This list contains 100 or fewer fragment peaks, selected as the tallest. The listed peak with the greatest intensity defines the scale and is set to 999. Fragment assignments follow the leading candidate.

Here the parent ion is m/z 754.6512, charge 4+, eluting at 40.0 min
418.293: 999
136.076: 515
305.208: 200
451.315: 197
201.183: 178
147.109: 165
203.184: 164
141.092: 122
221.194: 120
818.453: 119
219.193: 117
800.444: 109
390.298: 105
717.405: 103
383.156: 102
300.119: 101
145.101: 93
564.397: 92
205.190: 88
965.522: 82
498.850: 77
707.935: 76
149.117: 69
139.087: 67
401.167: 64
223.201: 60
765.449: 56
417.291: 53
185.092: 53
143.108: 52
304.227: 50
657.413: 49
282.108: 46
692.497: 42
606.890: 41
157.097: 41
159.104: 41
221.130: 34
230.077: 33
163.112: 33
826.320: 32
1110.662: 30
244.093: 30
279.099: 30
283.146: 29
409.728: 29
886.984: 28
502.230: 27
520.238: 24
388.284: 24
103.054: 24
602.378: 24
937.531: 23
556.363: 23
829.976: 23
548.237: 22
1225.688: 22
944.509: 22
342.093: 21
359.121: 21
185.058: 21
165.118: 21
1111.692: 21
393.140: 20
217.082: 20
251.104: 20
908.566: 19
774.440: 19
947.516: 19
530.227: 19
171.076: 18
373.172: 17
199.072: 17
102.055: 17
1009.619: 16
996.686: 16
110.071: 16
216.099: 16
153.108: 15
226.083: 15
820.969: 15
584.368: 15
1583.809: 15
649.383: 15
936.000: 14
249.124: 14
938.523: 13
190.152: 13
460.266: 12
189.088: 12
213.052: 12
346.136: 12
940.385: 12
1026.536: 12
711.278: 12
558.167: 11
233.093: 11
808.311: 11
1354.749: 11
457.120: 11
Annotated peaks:
m/z 418.293: b1
m/z 136.076: Imm-Y
m/z 305.208: cleaved tag
m/z 451.315: y1
m/z 818.453: b5
m/z 800.444: b5-H2O
m/z 390.298: a1
m/z 717.405: b4
m/z 300.119: PSD internal
m/z 564.397: y2
m/z 965.522: b6
m/z 498.850: y3 2+
m/z 707.935: y7 2+
m/z 401.167: PSDT internal
m/z 765.449: y8 2+
m/z 185.092: PS internal
m/z 657.413: y6 2+
m/z 282.108: PSD-H2O internal
m/z 606.890: y5 2+
m/z 157.097: PS-CO internal
m/z 230.077: DN internal
m/z 244.093: NE internal
m/z 886.984: y10 2+
m/z 602.378: b3
m/z 556.363: y4 2+
m/z 829.976: y9 2+
m/z 944.509: y11 2+
m/z 359.121: DNE internal
m/z 393.140: YDN internal
m/z 217.082: DT internal
m/z 947.516: b6-H2O
m/z 199.072: DT-H2O internal
m/z 102.055: Imm-E
m/z 996.686: y3
m/z 226.083: NE-H2O internal
m/z 820.969: y9-H2O 2+
m/z 584.368: b3-H2O
m/z 649.383: TDK(itraq8) internal
m/z 936.000: y11-NH3 2+
m/z 189.088: DT-CO internal
Top hit: (itraq8)-IPSDTFYDNEDTTTDK(itraq8)LK(itraq8)
Confidence in the match: 0.99
Modifications: an iTRAQ 8-plex tag on the N-terminus, an iTRAQ 8-plex tag on K16 and an iTRAQ 8-plex tag on K18
Theoretical neutral mass: 3014.5852 Da
Precursor error: -3.2 ppm
Intensity explained: 59%
Cleavages seen: 16 of 17

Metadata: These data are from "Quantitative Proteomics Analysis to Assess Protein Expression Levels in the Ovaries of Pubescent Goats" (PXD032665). Species sampled: Capra hircus. Sample conditions: strain: Anhui white goat; material: ovary; itraq mix: prepubertal and pubertal ovaries. Enzymatic digestion was performed using trypsin. The instrument was Q Exactive HF.